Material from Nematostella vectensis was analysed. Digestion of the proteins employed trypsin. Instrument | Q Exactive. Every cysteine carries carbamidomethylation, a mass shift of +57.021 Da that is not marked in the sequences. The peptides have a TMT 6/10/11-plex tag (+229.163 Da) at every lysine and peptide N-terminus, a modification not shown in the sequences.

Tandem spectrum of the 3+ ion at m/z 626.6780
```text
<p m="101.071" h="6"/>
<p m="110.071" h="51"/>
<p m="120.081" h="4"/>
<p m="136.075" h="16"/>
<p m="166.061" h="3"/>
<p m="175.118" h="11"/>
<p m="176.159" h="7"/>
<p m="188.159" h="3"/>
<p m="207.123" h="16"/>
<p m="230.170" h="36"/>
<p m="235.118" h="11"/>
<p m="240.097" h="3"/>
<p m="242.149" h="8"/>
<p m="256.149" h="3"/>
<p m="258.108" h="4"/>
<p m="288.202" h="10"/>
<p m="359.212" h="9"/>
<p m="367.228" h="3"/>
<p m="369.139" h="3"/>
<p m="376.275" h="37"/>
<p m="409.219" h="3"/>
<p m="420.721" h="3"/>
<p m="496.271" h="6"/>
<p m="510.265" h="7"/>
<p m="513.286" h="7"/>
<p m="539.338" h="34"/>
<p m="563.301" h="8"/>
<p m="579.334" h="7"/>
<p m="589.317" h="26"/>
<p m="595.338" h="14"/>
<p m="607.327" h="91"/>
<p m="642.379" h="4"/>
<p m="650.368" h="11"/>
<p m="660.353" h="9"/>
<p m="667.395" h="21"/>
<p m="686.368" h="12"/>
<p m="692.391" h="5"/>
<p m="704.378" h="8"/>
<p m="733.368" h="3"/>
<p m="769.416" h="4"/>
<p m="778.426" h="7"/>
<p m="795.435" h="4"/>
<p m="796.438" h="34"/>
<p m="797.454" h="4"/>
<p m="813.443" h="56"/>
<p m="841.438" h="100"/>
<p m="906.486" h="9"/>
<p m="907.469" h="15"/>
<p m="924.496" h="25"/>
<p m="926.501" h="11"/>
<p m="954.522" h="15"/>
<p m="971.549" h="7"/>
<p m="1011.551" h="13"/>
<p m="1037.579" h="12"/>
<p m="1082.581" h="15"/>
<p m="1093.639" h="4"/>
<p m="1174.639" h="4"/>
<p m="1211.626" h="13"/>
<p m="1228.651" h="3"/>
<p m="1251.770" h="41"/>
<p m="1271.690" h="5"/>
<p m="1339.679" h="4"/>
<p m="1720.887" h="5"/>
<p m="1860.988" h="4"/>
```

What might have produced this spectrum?
EFTPHLQEQYK - 0.99

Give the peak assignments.
y1 at 376.275, y2 at 539.338, y3 at 667.395, y4 at 796.438, y5 at 924.496, y6 at 1037.579, y7 at 1174.639, y8 at 1271.690, b1 at 359.212, b3 at 607.327, b4 at 704.378, b5 at 841.438, b6 at 954.522, b7 at 1082.581, b8 at 1211.626, b9 at 1339.679, y3-17 at 650.368, y4-18 at 778.426, y5-18 at 906.486, y5-17 at 907.469, b3-18 at 589.317, b4-18 at 686.368, a3 at 579.334, a5 at 813.443, PH-28 internal at 207.123, PH internal at 235.118, QE-18 internal at 240.097, LQ internal at 242.149, QE internal at 258.108, Q immonium at 101.071, H immonium at 110.071, F immonium at 120.081, Y immonium at 136.075, intact tag at 230.170